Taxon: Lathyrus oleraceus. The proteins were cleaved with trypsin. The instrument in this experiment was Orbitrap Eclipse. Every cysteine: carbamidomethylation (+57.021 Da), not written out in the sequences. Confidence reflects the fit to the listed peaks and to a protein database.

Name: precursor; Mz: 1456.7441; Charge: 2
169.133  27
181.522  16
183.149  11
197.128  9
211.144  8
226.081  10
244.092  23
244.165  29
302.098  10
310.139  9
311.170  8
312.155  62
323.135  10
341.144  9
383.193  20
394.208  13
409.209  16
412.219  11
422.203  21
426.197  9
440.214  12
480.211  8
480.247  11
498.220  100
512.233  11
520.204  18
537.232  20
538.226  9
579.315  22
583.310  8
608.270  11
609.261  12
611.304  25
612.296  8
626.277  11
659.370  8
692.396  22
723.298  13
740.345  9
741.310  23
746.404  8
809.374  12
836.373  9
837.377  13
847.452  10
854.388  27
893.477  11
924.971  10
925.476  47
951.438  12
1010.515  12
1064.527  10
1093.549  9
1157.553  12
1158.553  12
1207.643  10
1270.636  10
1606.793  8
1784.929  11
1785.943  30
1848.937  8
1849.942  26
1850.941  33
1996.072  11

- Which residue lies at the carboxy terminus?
  Lysine (K)

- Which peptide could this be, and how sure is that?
  1. ENPVDADLPLPPDVAVIM[Oxidation]YTSGSTGLPK: 90%

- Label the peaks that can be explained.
  498.220: int. PVDAD
312.155: int. PVD
244.165: y2
854.388: b8
611.304: int. PVDADL
244.092: b2
741.310: b7
579.315: int. PPDVAV
422.203: b4-H2O
537.232: b5-H2O
383.193: int. PVDA
409.209: int. PPDV
723.298: b7-H2O
440.214: b4
951.438: b9
1010.515: y10
1158.553: y11 iso1
1157.553: y11
608.270: b6-H2O
626.277: b6
480.247: int. PPDVA
412.219: a4
1270.636: y12
323.135: b3-H2O
226.081: b2-H2O
302.098: int. DAD
847.452: y9
924.971: y18^2+
1064.527: b10
836.373: b8-H2O
341.144: b3
1093.549: y11-CH4SO
426.197: int. NPVD
310.139: int. PPD
311.170: int. NPV
1848.937: y18
659.370: y7
746.404: y8

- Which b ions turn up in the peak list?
  b2, b3, b4, b6, b7, b8, b9 and b10.

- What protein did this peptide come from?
  Long chain acyl-CoA synthetase 9 (KIW84_061175, A0A9D5A3T3, Pisum sativum), residues 236 to 263.

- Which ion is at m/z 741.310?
  The peak at m/z 741.310 is the ion b7, which here means the first 7 residues (ENPVDAD), charge 1+.